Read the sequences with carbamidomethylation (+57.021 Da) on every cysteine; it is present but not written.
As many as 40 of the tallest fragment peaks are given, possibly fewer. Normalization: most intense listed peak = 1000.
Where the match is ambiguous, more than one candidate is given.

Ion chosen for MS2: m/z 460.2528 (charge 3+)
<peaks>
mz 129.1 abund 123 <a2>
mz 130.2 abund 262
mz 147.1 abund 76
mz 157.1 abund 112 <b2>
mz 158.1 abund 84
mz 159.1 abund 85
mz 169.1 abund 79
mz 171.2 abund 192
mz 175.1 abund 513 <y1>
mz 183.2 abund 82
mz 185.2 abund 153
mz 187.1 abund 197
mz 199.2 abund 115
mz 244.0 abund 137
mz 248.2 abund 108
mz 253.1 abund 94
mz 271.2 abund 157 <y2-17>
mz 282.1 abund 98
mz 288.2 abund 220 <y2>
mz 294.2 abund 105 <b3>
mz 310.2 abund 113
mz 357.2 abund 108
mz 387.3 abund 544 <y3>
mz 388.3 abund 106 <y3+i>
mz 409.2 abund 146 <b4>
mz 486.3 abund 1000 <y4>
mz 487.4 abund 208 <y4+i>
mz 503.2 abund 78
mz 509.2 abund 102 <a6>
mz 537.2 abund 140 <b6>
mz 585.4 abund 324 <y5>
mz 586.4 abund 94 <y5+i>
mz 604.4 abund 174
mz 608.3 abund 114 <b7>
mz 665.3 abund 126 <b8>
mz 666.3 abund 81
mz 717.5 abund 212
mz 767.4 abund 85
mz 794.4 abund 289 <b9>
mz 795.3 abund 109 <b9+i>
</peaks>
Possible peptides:
1. VGHDAGAGEVVVLR (99%)
Calculated mass: 1377.7365 Da; Explained intensity: 63%; Backbone bonds with an ion: 11 of 13; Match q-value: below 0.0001; Protein's organism: Mycolicibacterium smegmatis; Precursor neutral mass: 1377.737 Da; Stretches of unproven order: V1-G2, A5-G6

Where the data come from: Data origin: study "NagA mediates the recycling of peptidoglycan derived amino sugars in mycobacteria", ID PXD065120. The sample comes from Mycolicibacterium smegmatis. Sample details: material: whole cells; medium: Middlebrook 7H9; time: mid-exponential phase (OD600 0.8); genotype: nagA deletion mutant. Digest: trypsin. The instrument in this experiment was Orbitrap Fusion. Fragments were measured at unit resolution, so match them within 0.5 m/z.